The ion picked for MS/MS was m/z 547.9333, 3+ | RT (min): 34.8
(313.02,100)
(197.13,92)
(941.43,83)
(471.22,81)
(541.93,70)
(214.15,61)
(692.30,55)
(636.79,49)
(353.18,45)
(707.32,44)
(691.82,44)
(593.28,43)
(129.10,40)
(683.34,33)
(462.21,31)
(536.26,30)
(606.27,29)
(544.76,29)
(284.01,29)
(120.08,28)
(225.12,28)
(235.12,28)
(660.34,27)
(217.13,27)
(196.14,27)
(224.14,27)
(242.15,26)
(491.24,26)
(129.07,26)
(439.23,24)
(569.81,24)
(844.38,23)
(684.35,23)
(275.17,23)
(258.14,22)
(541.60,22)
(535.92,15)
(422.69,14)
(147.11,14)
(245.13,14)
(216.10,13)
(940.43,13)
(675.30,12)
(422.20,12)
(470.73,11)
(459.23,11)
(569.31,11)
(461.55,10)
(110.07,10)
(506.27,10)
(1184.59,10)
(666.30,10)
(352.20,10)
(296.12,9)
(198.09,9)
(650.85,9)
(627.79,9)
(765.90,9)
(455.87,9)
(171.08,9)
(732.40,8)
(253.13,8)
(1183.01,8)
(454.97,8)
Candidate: QIQSPFPHTN(+0.98)SEQK
Certainty: 0.99
Monoisotopic mass: 1640.7794 Da
Precursor error: -0.8 ppm
Backbone bonds with an ion: 11 of 13
Taxon: Homo sapiens
Precursor neutral mass: 1640.778 Da
Marked peaks: 147.11 = y(1), 275.17 = y(2), 491.24 = y(4), 606.27 = y(5), 707.32 = y(6), 844.38 = y(7), 422.69 = y(7)(2+), 941.43 = y(8), 471.22 = y(8)(2+), 544.76 = y(9)(2+), 593.28 = y(10)(2+), 636.79 = y(11)(2+), 242.15 = b(2), 129.10 = y(1)-18, 258.14 = y(2)-17, 462.21 = y(8)-18(2+), 627.79 = y(11)-18(2+), 691.82 = y(12)-18(2+), 692.30 = y(12)-17(2+), 224.14 = b(2)-18, 225.12 = b(2)-17, 352.20 = b(3)-18, 353.18 = b(3)-17, 439.23 = b(4)-18, 683.34 = b(6)-18, 459.23 = b(8)-18(2+), 675.30 = b(12)-18(2+), 214.15 = a(2), 541.93 = p-18(3+), 198.09 = internal QS-18, 216.10 = internal QS, 217.13 = internal PF-28, 235.12 = internal PH, 245.13 = internal PF, 110.07 = H immonium, 120.08 = F immonium

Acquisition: The specimen is from Homo sapiens. The proteins underwent trypsin digestion. MS/MS fragmentation: HCD.